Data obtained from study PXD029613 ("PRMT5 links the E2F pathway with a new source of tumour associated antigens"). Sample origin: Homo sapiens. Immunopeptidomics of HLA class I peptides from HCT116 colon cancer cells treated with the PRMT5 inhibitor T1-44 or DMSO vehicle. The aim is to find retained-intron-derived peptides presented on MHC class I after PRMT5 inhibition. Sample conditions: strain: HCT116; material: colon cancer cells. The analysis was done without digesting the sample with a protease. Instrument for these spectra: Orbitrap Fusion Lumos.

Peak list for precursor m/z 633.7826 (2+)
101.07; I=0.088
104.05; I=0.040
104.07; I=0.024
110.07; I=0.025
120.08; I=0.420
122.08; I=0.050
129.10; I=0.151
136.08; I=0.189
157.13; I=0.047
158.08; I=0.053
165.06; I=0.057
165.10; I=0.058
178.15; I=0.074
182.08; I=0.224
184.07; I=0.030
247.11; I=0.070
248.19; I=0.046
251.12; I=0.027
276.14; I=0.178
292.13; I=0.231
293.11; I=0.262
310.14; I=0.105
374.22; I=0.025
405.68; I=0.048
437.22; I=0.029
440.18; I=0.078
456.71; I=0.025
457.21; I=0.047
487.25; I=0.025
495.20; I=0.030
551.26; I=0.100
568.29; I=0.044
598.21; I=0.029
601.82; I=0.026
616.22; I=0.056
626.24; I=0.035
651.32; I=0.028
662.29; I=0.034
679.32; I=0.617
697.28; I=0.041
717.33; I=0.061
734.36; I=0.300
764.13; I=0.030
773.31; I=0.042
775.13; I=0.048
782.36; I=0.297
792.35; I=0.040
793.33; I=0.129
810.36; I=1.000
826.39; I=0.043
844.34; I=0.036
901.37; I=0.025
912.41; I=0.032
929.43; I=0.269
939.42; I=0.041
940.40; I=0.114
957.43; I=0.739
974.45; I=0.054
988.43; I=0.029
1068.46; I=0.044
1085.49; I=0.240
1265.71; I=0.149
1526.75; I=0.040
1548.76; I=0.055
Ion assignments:
101.07,imm Q
104.05,imm M
110.07,imm H
120.08,imm F
136.08,imm Y
157.13,a2
182.08,y1
276.14,b5++
292.13,y2-H2O
293.11,y2-NH3
310.14,y2
405.68,b7++
437.22,b4
440.18,y3-NH3
457.21,y3
495.20,internal DHNQ
551.26,b5
651.32,a6
662.29,b6-NH3
679.32,b6
782.36,a7
792.35,b7-H2O
793.33,b7-NH3
810.36,b7
929.43,a8
939.42,b8-H2O
940.40,b8-NH3
957.43,b8
1068.46,b9-NH3
1085.49,b9
Putative peptide: AIDHNQMFQY [firm, 99%]
Error: +0.6 ppm
Matched intensity: 75%
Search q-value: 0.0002
Protein: Endoplasmic reticulum-Golgi intermediate compartment protein 2 (ERGIC2, Q96RQ1)
Position in protein: 240-249
Species: Homo sapiens